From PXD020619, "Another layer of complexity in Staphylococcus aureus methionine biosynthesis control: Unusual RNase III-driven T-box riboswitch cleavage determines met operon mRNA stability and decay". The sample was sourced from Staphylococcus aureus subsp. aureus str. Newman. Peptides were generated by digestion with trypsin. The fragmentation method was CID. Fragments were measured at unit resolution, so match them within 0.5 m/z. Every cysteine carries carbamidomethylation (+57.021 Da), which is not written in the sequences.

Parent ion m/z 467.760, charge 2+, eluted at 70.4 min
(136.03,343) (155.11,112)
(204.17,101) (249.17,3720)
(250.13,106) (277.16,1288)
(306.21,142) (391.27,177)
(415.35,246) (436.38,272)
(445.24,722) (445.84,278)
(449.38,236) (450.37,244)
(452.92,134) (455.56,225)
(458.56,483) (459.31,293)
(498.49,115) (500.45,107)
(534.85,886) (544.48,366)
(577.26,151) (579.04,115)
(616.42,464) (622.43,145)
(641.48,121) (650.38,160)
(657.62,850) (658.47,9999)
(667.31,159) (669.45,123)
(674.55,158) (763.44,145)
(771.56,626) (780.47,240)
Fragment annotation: 415.35 = y3 +FLK(+8) | 544.48 = y4 +E | 658.47 = y5 +N | 771.56 = y6 +I | 277.16 = b2 +YI | 780.47 = b6 | 249.17 = a2
Possible identities:
#1 YINEFLK(+8) [95%]
#2 YLNEFLK(+8) [5%]
I/L variants: identical fragment masses.
Calculated monoisotopic mass: 933.5051 Da
Share of listed intensity explained: 69%
Cleavages seen: 5 of 6
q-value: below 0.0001
Precursor neutral mass: 933.505 Da
Order not fixed by the main ion series: F5-L6